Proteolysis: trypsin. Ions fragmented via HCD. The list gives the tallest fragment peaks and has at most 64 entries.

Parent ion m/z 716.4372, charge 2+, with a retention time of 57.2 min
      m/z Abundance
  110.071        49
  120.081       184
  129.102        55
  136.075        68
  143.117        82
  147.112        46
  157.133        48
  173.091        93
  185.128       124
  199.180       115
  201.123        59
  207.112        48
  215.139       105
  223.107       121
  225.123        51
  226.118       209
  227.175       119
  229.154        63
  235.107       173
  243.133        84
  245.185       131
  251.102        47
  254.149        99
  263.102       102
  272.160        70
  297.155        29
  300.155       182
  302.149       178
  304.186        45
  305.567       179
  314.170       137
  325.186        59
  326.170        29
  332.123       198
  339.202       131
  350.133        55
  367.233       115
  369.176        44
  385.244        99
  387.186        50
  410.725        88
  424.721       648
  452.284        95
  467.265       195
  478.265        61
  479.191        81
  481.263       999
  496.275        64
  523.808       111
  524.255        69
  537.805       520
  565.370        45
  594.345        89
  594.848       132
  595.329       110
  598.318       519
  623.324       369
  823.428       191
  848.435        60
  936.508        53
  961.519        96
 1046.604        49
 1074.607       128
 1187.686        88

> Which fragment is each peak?
y2 (245.185); b4 (524.255); b5 (623.324); b7 (848.435); b7²⁺ (424.721); b8 (961.519); b8²⁺ (481.263); b9 (1074.607); b9²⁺ (537.805); b10 (1187.686); b10²⁺ (594.345); y2-H2O (227.175); a5 (595.329); a9 (1046.604); internal-VPQ (325.186); internal-PQL (339.202); internal-PQLL (452.284); internal-PQLLL (565.370); imm(H) (110.071)

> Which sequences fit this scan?
TREHVPQLLLLL (confidence 0.99)

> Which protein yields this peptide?
Collagen alpha-3(VI) chain (Col6a3, E9PWQ3), residues 738 to 749.